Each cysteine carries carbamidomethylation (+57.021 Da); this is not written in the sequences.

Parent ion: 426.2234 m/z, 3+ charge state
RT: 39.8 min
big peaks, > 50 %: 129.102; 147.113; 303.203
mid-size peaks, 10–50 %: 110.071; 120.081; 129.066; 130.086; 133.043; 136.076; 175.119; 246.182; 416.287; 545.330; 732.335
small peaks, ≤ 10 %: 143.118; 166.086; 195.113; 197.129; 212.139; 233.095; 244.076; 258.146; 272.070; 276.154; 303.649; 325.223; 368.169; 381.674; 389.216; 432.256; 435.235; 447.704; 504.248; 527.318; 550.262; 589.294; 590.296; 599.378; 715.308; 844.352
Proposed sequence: KLM(+15.99)DNNELGVK
Probability: 99%
Lower-ranked matches: -
Chemical formula: C53H93N15O19S
Precursor mass error: -0.7 ppm
Share of listed intensity explained: 62%
Bond coverage: 7 of 10
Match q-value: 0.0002
Neutral mass: 1275.648 Da
Fragment ions:
* 129.10 = y1-H2O
* 130.09 = y1-NH3
* 147.11 = y1
* 195.11 = b3^2
* 246.18 = y2
* 303.20 = y3
* 325.22 = b3-CH4SO
* 416.29 = y4
* 504.25 = b4
* 527.32 = y5-H2O
* 545.33 = y5
* 715.31 = b6-NH3
* 732.34 = b6
* 844.35 = b7-NH3

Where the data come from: The protein sample was treated with trypsin for digestion. Mass spectrometer Orbitrap Exploris 480, fragmentation HCD.